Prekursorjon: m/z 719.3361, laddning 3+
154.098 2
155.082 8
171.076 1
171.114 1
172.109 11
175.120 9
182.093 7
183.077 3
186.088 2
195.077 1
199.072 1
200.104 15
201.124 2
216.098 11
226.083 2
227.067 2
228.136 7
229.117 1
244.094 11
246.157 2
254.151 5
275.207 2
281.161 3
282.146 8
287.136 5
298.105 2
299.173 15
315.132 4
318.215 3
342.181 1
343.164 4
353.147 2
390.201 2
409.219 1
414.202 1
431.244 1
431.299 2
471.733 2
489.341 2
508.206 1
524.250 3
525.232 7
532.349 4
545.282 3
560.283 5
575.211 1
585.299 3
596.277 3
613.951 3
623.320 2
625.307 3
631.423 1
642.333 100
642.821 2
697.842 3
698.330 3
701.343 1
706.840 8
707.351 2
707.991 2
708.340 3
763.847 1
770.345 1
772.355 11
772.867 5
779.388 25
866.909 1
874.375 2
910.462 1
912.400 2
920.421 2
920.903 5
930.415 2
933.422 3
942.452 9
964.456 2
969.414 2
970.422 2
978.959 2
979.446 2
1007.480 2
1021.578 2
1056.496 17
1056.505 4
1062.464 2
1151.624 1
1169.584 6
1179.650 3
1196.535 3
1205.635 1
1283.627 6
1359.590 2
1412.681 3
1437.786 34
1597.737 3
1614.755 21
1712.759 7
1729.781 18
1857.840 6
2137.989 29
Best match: QAVQDAMENLNYHPNANAR
Certainty: 0.99
Calculated mass: 2154.9865 Da; Explained intensity: 70%; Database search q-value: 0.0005; Observed mass: 2154.986 Da; Residues whose order the peaks leave open: Q1-A2, A16-N17
Ions assigned:
171.114 → int AV
172.109 → a2
175.120 → y1
182.093 → b2-H2O
183.077 → b2-NH3
186.088 → int NA
200.104 → b2
216.098 → int QD-CO
228.136 → int VQ
244.094 → int QD
246.157 → y2
281.161 → b3-H2O
282.146 → b3-NH3
299.173 → b3
315.132 → int QDA
342.181 → int NLN
343.164 → int VQD
390.201 → y7++
409.219 → b4-H2O
414.202 → int AVQD
431.244 → y4
471.733 → y8++
524.250 → b5-H2O
525.232 → b5-NH3
545.282 → y5
585.299 → y10++
596.277 → b6-NH3
625.307 → y6-NH3
642.333 → y6
697.842 → y12-H2O++
698.330 → y12-NH3++
706.840 → y12++
763.847 → y13-NH3++
772.355 → y13++
779.388 → y7
920.421 → y16-H2O++
920.903 → y16-NH3++
942.452 → y8
969.414 → b9-H2O
970.422 → b9-H2O iso1
978.959 → y17++
1056.496 → y9
1169.584 → y10
1196.535 → b11-H2O
1283.627 → y11
1359.590 → b12-H2O
1412.681 → y12
1597.737 → y14-NH3
1614.755 → y14
1712.759 → y15-NH3
1729.781 → y15
1857.840 → y16

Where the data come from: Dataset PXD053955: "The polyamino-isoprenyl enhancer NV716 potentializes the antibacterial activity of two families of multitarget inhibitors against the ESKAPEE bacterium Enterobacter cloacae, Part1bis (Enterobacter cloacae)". Sample species: Enterobacter cloacae. Sample conditions: strain: ATCC 23355; material: cell lysate; extract: streptavidin enrichment of click-labelled proteins. The sample was digested using trypsin. MS used: Q Exactive Plus. Charge deconvolution was applied to those fragments whose charge was readable.